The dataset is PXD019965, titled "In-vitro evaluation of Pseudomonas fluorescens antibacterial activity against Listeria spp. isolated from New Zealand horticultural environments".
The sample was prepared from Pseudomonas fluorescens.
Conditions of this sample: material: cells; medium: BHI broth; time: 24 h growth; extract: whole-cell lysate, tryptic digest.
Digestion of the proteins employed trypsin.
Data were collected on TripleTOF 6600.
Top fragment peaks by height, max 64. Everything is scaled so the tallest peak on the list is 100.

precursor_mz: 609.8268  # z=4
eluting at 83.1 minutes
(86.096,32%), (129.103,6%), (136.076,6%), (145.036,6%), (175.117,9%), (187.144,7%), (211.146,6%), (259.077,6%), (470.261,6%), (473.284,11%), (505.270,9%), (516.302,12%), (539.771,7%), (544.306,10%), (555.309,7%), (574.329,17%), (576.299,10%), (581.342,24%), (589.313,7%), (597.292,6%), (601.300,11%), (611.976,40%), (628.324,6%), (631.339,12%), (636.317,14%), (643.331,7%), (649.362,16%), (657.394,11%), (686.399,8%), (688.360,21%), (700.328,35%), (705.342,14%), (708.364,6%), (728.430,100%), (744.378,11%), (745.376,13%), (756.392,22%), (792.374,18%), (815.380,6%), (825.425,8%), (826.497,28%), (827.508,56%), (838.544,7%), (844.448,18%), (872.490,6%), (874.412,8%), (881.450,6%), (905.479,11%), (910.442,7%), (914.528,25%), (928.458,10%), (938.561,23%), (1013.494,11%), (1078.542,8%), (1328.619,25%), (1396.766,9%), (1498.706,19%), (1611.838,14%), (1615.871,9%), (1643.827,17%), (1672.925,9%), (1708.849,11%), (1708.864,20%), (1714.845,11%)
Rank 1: KLTNSLAPLVADAESTHGDLLDR [0.99]
Modified residues: none
Precursor mass error: +5.1 ppm
Neutral mass: 2435.278 Da
Order not fixed by the main ion series: K1-S5, P8-L9, D12-E14, S15-T16, D19-D22
Peak labels: imm. L/I 86.10; y1 175.12; b5 544.31; y5 631.34; b6 657.39; y6 688.36; y13++ 700.33; b7 728.43; y7 825.43; y17-H2O++ 881.45; b9 938.56; y9 1013.49; y12 1328.62; y14 1498.71; b16 1611.84; y16 1708.85